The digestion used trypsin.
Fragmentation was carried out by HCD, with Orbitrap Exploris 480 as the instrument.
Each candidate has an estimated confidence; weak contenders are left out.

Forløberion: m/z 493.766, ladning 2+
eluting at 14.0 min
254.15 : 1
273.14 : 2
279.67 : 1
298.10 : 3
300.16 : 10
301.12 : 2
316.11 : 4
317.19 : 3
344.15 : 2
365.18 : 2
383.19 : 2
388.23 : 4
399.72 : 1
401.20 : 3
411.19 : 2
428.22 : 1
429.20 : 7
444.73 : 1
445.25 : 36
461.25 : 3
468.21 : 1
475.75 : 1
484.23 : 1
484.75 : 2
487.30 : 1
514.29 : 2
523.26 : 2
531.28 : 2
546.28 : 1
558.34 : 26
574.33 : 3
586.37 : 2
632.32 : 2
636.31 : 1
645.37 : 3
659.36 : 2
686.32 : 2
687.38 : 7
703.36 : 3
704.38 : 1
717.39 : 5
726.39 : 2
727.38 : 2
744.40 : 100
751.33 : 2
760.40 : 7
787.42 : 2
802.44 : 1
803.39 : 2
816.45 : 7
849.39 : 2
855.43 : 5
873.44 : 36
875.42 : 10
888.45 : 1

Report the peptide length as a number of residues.
Peptide length = 10 residues.

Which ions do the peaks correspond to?
- 317.19: y3
- 388.23: y4
- 445.25: y5
- 558.34: y6
- 279.67: y6^2
- 687.38: y7
- 744.40: y8
- 873.44: y9
- 300.16: b3
- 429.20: b4
- 428.22: y5-NH3
- 726.39: y8-H2O
- 727.38: y8-NH3
- 855.43: y9-H2O
- 411.19: b4-H2O
- 401.20: a4
- 298.10: internal EGE-H2O
- 316.11: internal EGE

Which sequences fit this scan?
IEGELGAAAR
Est. probability: 0.99

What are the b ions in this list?
b3 and b4.